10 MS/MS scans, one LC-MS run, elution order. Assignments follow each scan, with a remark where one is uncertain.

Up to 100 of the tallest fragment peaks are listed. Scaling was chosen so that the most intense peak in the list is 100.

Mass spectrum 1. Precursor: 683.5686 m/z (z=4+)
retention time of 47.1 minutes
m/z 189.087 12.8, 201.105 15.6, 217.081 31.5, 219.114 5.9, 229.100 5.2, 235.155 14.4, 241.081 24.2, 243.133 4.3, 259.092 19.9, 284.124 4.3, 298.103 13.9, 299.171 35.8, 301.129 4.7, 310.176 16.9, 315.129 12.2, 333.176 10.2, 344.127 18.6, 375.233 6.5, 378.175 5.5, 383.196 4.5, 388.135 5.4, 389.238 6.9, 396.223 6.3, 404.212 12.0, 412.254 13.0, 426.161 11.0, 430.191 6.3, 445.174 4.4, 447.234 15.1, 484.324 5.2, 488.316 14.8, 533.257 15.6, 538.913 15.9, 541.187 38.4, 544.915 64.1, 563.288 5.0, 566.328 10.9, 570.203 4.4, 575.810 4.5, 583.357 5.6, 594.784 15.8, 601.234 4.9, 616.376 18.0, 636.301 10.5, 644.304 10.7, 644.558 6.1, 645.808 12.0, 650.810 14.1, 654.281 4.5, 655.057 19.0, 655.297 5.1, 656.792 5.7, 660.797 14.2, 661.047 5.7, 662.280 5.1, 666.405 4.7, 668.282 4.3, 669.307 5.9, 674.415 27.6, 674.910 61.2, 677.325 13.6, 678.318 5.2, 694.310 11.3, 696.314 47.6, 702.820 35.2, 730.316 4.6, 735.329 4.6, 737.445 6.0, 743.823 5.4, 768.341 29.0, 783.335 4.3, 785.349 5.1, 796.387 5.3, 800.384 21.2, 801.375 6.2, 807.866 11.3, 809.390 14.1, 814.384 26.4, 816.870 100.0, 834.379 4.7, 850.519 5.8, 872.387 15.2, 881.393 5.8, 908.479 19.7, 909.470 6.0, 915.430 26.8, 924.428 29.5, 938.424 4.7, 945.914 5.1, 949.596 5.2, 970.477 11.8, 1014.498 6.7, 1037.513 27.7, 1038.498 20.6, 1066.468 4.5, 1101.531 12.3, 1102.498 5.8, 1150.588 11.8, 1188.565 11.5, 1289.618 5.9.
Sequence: [+43.0058]-AVQLKEEEEPMDTSSVTHTEHYK
Chance of being right: 0.85
Other contenders: AVQLK[+43.0058]EEEEPMDTSSVTHTEHYK [0.15]
The peaks do not settle the modification site.
Matched peaks (best match):
ion	m/z
y14++	816.870
y14+++	544.915
y12++	702.820
y13++	768.341
y7	915.430
y6	814.384
y22++++	655.057
internal-PMD	344.127
y2	310.176
y10++	594.784
y15-H2O++	872.387
y3	447.234
y5	677.325
y9	1101.531
b8	970.477
y10	1188.565
y12-NH3++	694.310
y14-H2O++	807.866
b5-NH3	566.328
y11-H2O++	636.301
y8	1014.498
y11	1289.618
y15++	881.393
b5	583.357
internal-EEE	388.135
y16++	945.914
internal-PMDT	445.174

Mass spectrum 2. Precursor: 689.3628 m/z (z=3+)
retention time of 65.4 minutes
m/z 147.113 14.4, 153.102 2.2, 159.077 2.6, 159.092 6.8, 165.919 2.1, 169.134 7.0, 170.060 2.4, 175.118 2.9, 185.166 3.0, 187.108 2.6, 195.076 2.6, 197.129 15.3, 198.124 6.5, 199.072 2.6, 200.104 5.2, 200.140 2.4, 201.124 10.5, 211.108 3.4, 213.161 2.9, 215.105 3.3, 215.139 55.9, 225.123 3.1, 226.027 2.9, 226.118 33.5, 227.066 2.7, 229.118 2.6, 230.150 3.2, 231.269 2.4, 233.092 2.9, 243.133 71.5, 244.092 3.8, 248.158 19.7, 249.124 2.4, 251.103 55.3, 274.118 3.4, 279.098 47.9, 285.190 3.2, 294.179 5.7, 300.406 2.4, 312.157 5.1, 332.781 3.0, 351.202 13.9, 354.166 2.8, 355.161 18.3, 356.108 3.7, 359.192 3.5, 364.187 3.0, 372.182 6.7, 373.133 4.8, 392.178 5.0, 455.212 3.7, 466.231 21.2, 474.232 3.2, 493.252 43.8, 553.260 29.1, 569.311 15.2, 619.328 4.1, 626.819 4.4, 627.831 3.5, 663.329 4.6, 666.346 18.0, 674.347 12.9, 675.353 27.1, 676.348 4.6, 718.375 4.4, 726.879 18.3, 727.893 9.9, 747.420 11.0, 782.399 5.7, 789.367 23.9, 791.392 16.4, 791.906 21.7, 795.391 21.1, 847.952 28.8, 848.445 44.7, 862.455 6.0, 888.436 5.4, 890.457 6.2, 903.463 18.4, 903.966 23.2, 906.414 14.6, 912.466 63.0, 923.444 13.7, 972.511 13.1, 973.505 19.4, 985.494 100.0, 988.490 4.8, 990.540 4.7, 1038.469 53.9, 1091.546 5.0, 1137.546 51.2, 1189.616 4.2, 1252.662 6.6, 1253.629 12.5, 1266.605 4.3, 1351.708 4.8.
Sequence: [+43.0058]-AKELETVDFKDKLEETK
Chance of being right: 0.99
Matched peaks:
ion	m/z
y15++	912.466
b2-NH3	226.118
y14++	847.952
y15-NH3++	903.966
y2	248.158
y8-NH3	973.505
y15-H2O++	903.463
y12++	726.879
b3-NH3	355.161
y13++	791.392
y9++	569.311
y1	147.113
y6	747.420
b3	372.182
y10	1252.662
y7	862.455
y13-H2O++	782.399
y11	1351.708
y8	990.540
y11++	676.348
y12-NH3++	718.375
y10++	626.819
y5	619.328
y3-H2O	359.192
y2-H2O	230.150

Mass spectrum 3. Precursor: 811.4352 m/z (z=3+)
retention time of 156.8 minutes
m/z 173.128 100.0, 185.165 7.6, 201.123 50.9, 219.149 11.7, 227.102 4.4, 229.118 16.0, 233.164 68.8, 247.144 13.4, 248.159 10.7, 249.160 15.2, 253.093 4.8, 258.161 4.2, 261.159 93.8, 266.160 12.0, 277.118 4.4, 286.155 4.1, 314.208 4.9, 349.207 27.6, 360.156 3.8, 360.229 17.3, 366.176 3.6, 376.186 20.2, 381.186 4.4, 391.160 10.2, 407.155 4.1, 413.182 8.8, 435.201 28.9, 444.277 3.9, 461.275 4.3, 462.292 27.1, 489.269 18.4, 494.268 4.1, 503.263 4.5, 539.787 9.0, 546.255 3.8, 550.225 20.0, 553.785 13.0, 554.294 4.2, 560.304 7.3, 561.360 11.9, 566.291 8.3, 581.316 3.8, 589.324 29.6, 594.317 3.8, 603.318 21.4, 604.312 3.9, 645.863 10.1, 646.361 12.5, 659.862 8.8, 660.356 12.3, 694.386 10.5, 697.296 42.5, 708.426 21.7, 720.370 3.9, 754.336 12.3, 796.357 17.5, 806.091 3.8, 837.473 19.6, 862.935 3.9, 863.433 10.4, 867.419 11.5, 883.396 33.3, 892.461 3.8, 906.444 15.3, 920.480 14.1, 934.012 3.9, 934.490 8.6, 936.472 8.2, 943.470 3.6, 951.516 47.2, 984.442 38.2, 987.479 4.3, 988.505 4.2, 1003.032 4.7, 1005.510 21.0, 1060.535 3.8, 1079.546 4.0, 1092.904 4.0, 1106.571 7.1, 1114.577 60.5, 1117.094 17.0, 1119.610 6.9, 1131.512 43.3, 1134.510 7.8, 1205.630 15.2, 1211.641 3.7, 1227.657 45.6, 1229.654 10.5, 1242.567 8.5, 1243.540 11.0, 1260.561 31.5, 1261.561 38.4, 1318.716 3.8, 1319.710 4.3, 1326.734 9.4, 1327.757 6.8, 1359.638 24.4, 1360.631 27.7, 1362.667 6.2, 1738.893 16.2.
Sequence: TVLDHKPEWVLYNEFVLTTK
Chance of being right: 0.99
Matched peaks:
ion	m/z
a2	173.128
y9	1114.577
b2	201.123
y8	951.516
y10	1227.657
y3	349.207
y4	462.292
y6	708.426
b10++	603.318
internal-EFV	376.186
y7	837.473
internal-EFVL	489.269
internal-FVL	360.229
y14	1738.893
b10	1205.630
b8	920.480
b9++	553.785
y5	561.360
y2	248.159
b6	694.386
internal-NEF	391.160
y11	1326.734
b11++	659.862
internal-PEW	413.182
y8-NH3	934.490
b5	566.291
b15++	936.472
b9	1106.571
b3	314.208
internal-DHK	381.186
internal-FVLT	461.275
b11 isotope	1319.710
internal-YNE	407.155
internal-LDHK	494.268
y15++	934.012
b14++	862.935
y4-H2O	444.277
b10-H2O++	594.317
b11	1318.716
internal-LDH	366.176

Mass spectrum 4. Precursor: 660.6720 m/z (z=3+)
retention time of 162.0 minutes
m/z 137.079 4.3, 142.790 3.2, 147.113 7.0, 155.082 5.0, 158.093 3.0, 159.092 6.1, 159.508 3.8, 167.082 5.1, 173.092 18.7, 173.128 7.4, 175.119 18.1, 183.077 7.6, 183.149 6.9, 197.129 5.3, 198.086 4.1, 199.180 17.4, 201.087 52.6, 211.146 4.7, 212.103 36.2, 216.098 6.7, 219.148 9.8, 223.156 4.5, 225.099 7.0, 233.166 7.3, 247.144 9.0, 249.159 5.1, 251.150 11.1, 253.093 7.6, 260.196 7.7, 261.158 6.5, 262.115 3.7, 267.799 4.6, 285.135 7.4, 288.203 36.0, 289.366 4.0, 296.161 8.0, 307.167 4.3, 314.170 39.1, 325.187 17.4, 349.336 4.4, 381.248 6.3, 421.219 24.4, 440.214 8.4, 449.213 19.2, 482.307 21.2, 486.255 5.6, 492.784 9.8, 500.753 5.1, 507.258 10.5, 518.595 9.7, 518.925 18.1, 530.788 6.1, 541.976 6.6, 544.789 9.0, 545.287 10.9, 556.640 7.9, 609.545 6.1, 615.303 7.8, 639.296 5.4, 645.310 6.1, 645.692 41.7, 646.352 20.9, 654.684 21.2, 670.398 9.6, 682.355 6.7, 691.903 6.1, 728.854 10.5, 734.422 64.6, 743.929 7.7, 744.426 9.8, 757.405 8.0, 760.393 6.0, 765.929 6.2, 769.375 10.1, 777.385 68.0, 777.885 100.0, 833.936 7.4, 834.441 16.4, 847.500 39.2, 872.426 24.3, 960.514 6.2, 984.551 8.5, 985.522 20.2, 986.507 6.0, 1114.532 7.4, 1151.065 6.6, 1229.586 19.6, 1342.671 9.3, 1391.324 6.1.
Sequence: EALIPNLDEIDHLSC[+57.0215]IK
Chance of being right: 0.90
Matched peaks:
ion	m/z
y13++ isotope	777.885
y13++	777.385
b7-NH3	734.422
b2	201.087
b3	314.170
y7	872.426
parent-H2O+++	654.684
y8	985.522
y10	1229.586
a2	173.092
internal-IPN	325.187
y4	507.258
y12++	728.854
y11	1342.671
internal-PNLD	440.214
b3-H2O	296.161
y6	757.405
y10++	615.303
y2	260.196
b2-H2O	183.077
y14++	833.936
y1	147.113

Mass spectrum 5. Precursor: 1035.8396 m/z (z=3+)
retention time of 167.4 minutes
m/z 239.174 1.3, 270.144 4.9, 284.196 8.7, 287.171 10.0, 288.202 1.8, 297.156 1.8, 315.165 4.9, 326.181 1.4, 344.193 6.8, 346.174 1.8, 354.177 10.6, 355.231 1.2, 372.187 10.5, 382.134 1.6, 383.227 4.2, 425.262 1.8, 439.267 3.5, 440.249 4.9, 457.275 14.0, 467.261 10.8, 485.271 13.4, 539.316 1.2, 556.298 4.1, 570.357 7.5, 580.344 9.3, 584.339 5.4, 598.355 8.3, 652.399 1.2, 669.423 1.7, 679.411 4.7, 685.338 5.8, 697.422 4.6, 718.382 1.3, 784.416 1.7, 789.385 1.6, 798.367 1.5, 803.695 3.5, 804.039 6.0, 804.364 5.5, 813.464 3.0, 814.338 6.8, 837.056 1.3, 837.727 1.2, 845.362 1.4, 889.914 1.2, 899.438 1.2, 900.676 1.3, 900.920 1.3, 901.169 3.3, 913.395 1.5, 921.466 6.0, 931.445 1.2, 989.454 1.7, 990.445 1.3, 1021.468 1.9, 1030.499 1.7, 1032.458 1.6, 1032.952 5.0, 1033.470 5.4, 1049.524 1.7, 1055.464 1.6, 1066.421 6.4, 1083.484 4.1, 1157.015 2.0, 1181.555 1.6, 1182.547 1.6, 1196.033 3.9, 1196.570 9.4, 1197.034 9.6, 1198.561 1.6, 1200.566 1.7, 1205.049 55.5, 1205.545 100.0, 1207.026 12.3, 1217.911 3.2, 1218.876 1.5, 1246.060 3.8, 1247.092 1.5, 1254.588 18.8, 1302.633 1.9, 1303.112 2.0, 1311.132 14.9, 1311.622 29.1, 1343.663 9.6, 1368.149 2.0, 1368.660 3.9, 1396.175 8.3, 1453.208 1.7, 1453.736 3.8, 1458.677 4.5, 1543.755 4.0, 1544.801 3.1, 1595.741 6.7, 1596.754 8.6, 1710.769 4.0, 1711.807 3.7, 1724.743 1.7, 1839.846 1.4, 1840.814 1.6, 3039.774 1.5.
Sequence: SGGIGILVPFTSHEDHDFFQHVEMHLR
Chance of being right: 0.99
Matched peaks:
ion	m/z
y19++ isotope	1205.545
y19++	1205.049
y20++	1254.588
y21++	1311.132
a6	457.275
b6	485.271
b6-H2O	467.261
b5-H2O	354.177
b5	372.187
a4	287.171
y10	1343.663
b7-H2O	580.344
internal-IGI	284.196
y12 isotope	1596.754
b7	598.355
y23++	1396.175
a7	570.357
a5	344.193
y12	1595.741
y7	921.466
y5	685.338
y4-NH3++	270.144
b4	315.165
b8-H2O	679.411
b8	697.422
y11	1458.677
y4	556.298
y13	1710.769
y19-H2O++	1196.033
y20-NH3++	1246.060
y21-NH3++	1302.633
y2	288.202
internal-PFT	346.174
y3	425.262
b4-H2O	297.156
y6	784.416
a8	669.423
y8	1049.524
y12-H2O++	789.385
y16++	1032.458
internal-HED	382.134
y12++	798.367
y14	1839.846

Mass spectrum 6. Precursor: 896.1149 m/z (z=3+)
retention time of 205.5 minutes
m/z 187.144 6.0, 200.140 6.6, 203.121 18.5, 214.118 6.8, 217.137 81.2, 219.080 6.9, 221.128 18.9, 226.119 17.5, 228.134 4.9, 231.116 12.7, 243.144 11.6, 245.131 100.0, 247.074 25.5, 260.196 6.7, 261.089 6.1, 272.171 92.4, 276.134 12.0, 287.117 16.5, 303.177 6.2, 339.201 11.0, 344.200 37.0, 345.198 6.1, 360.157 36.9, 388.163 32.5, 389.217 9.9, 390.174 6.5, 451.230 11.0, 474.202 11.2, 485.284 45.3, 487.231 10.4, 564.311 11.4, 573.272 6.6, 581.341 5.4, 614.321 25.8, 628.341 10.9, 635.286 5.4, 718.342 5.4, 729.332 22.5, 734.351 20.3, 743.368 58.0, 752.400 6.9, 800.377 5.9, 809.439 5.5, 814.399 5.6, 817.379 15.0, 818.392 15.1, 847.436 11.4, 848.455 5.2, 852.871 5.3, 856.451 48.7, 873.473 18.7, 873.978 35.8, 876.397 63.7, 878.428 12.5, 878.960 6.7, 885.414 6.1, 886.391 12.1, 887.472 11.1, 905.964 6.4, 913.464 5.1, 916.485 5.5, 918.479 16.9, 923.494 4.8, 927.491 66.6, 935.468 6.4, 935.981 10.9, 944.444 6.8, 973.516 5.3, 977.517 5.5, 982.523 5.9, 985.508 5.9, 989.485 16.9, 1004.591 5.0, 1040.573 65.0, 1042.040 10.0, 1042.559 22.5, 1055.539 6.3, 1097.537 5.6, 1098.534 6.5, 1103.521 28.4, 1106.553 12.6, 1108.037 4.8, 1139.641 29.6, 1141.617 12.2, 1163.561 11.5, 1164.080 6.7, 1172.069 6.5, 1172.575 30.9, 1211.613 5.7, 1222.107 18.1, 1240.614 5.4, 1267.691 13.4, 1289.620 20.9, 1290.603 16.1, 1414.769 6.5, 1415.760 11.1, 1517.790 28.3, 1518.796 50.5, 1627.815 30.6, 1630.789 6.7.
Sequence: IMVMENVNKPQLWNIFNQVTMH
Chance of being right: 0.99
Matched peaks:
ion	m/z
b2	245.131
a2	217.137
y7	876.397
b3	344.200
internal-VME	360.157
y3	388.163
y13	1627.815
y9	1103.521
y6	729.332
y10	1289.620
y8	989.485
y2	287.117
b7	817.379
y18++	1106.553
y19-NH3++	1163.561
internal-VMEN	474.202
internal-PQL	339.201
y4	487.231
y17++	1042.040
internal-FNQ	390.174
y19++	1172.069
y15++	935.468
b15++	905.964
b7-NH3	800.377
y13++	814.399
y18-H2O++	1097.537

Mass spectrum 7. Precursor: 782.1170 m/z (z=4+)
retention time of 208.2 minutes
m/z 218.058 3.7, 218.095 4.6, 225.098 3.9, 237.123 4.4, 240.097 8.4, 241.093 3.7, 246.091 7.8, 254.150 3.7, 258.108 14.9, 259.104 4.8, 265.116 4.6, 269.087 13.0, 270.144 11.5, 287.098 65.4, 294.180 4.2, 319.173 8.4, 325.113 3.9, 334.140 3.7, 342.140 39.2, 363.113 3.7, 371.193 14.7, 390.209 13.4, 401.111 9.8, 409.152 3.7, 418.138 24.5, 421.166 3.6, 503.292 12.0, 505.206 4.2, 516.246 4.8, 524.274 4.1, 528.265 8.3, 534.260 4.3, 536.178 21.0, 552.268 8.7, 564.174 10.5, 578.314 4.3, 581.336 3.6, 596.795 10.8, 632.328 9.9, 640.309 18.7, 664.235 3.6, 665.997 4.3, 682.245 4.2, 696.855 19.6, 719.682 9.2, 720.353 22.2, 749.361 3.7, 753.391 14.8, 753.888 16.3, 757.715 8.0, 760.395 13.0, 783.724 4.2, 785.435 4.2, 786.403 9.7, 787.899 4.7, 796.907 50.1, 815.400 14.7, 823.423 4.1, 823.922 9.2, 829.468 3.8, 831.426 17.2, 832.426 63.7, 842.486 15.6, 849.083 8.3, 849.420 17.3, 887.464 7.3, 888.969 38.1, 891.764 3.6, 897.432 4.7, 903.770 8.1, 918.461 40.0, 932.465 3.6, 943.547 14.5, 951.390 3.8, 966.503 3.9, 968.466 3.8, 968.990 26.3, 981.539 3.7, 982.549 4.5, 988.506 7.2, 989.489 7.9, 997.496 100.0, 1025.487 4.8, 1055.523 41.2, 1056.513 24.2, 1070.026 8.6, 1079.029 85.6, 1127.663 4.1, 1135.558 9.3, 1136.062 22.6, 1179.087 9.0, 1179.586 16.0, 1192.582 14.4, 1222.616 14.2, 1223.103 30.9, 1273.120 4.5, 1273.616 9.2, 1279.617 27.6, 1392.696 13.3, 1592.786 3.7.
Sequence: NGN[+0.9840]MYTSSLYGC[+57.0215]LASLLSHHSAQELAGSR
Chance of being right: 0.55
Other contenders: N[+0.9840]GNMYTSSLYGC[+57.0215]LASLLSHHSAQELAGSR [0.40]
The peaks do not settle the modification site.
Matched peaks (best match):
ion	m/z
y19++	997.496
y20++	1079.029
b3	287.098
y16++	832.426
y15++	796.907
y10	1055.523
y9	918.461
y17++	888.969
y12	1279.617
y18++	968.990
b4	418.138
y21++ isotope	1136.062
y13++	696.855
y12++	640.309
y24+++ isotope	849.420
y8	831.426
y14++ isotope	753.888
y22++ isotope	1179.586
internal-QE	258.108
y14++	753.391
internal-QEL	371.193
y23+++	815.400
y11	1192.582
y23++	1222.616
y4	390.209
y13	1392.696
y7	760.395
b3-H2O	269.087
y5	503.292
y11++	596.795
b5-NH3	564.174
y6	632.328
b4-NH3	401.111
y22+++	786.403
y21++	1135.558
y24++ isotope	1273.616
y20+++	719.682
y16-NH3++	823.922
y22++	1179.087
y20-H2O++	1070.026
internal-QE-H2O	240.097
y3	319.173
y10++	528.265
y24+++	849.083
a3	259.104
y15-H2O++	787.899
internal-YT	265.116
y24++	1273.120
internal-YT-CO	237.123
b6	682.245
y16-H2O++	823.423
internal-SH	225.098
b9-H2O	951.390
internal-GC[+57.0215]	218.058
b6-H2O	664.235

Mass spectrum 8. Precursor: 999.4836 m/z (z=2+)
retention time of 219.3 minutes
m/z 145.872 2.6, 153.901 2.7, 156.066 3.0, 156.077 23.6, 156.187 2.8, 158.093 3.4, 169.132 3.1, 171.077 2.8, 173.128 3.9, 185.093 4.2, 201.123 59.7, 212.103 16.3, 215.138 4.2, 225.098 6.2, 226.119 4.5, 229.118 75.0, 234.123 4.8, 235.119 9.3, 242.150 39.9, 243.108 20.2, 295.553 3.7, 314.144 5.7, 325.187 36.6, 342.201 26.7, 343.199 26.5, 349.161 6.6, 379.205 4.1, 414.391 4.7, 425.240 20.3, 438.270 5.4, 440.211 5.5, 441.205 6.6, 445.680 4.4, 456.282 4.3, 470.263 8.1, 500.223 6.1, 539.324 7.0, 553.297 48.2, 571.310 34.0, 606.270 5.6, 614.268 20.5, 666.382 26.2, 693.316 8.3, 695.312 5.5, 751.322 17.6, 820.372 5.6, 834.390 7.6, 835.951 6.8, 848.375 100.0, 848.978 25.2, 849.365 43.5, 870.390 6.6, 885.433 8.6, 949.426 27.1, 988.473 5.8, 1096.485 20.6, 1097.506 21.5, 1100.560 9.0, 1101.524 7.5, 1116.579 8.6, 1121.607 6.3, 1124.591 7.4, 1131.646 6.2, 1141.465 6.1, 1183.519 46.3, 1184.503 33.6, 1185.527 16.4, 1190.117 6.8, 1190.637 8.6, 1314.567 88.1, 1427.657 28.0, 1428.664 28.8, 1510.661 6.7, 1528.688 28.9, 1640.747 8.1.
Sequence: DILQTIMSFTPHNWASH
Chance of being right: 0.99
Matched peaks:
ion	m/z
y7	848.375
y11	1314.567
b2	229.118
a2	201.123
b5-H2O	553.297
y10	1183.519
internal-LQ	242.150
internal-LQT-H2O	325.187
b5	571.310
y13	1528.688
y12 isotope	1428.664
y12	1427.657
y8	949.426
b3	342.201
internal-LQT	343.199
b6-H2O	666.382
y1	156.077
y9	1096.485
y5	614.268
y2	243.108
y6	751.322
internal-PH	235.119
y15++	885.433
b4	470.263
b14-NH3++	834.390
y13-H2O	1510.661
internal-PHN	349.161
y2-H2O	225.098
y4	500.223
y3	314.144
y14-NH3++	820.372
internal-ILQT	456.282
internal-TI	215.138

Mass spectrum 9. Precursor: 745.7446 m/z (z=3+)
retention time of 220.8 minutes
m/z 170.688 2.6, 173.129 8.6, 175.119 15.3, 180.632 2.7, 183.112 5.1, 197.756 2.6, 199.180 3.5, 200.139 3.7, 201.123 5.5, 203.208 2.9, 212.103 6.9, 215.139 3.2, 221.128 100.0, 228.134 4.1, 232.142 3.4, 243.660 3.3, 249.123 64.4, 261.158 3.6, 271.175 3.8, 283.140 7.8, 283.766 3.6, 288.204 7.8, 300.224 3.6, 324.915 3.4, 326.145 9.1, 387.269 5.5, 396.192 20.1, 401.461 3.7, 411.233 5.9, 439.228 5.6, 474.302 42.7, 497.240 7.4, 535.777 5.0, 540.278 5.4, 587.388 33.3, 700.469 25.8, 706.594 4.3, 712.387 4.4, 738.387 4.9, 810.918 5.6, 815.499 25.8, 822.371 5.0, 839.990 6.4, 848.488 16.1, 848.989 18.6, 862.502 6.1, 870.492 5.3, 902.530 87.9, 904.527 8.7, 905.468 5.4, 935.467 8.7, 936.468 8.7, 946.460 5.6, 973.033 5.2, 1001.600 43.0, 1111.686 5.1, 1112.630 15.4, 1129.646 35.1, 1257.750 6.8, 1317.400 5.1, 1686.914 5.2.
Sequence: TFFTPNNIK[+43.0058]QVSDLISVLR
Chance of being right: 0.98
Matched peaks:
ion	m/z
a2	221.128
y8	902.530
b2	249.123
y9	1001.600
y4	474.302
y10	1129.646
y5	587.388
y7	815.499
y6	700.469
b3	396.192
y10-NH3	1112.630
y1	175.119
internal-PNN	326.145
b8 isotope	936.468
b8	935.467
internal-IS-CO	173.129
y2	288.204
b4	497.240
internal-PN	212.103
internal-PNNI	439.228
y3	387.269
internal-IS	201.123
internal-IS-H2O	183.112
b7	822.371
internal-PNNIK[+43.0058]Q	738.387
internal-NI	228.134
y2-NH3	271.175
internal-NI-CO	200.139

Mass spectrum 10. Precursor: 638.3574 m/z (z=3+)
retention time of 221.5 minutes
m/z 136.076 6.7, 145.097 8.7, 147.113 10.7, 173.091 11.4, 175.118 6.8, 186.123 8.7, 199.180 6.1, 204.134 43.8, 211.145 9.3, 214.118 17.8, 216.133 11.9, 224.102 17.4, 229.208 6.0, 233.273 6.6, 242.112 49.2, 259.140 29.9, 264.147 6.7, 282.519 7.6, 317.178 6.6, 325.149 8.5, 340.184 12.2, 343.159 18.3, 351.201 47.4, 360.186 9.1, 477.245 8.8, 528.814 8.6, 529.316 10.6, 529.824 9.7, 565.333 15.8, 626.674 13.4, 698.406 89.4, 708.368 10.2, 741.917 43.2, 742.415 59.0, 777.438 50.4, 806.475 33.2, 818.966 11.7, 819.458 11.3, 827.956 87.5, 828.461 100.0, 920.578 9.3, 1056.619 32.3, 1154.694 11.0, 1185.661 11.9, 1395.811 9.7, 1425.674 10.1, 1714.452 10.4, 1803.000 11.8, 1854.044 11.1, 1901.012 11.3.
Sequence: [+43.0058]-SKTASPLEHILQTLFGK
Chance of being right: 0.95
Matched peaks:
ion	m/z
y15++ isotope	828.461
y12++	698.406
y15++	827.956
y13++ isotope	742.415
y14++	777.438
b2-NH3	242.112
y3	351.201
y2	204.134
y13++	741.917
y7	806.475
y9	1056.619
b2	259.140
b3-NH3	343.159
y5	565.333
internal-PLE	340.184
y10	1185.661
internal-TA	173.091
y1	147.113
y9++ isotope	529.316
y12	1395.811
internal-PL	211.145
b3	360.186
internal-PLEH	477.245
internal-TA-CO	145.097
y2-H2O	186.123
y9++	528.814

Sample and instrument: Sample from Homo sapiens. Recorded for this sample: strain: LoVo. How were the ions fragmented? By HCD.